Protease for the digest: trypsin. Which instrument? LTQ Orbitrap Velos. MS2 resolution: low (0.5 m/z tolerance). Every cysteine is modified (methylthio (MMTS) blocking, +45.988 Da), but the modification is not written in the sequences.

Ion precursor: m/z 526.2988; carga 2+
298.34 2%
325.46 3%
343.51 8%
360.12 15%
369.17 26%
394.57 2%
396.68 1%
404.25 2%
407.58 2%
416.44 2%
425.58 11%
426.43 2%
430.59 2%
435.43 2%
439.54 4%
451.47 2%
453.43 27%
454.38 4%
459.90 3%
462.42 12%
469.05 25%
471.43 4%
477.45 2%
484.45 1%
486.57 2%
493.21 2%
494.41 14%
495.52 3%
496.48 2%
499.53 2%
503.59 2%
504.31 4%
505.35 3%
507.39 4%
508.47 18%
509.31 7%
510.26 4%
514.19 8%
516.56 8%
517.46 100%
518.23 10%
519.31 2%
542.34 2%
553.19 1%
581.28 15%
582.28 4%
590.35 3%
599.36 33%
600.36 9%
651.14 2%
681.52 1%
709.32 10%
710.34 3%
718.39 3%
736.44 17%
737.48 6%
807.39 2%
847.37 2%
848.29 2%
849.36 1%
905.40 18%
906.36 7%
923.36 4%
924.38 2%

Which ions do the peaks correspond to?
471.43 → y4
542.34 → y5
599.36 → y6
736.44 → y7
369.17 → y7^2
425.58 → y8^2
469.05 → y9^2
510.26 → b5
581.28 → b6
709.32 → b7
905.40 → b9
718.39 → y7-H2O
517.46 → parent-H2O^2
600.36 → y6 13C
710.34 → b7 13C
737.48 → y7 13C
906.36 → b9 13C

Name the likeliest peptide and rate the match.
DSIHGAKPVK, probability 0.99

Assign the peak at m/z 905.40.
The signal at m/z 905.40 corresponds to b9, namely the first 9 residues (DSIHGAKPV), charge 1+.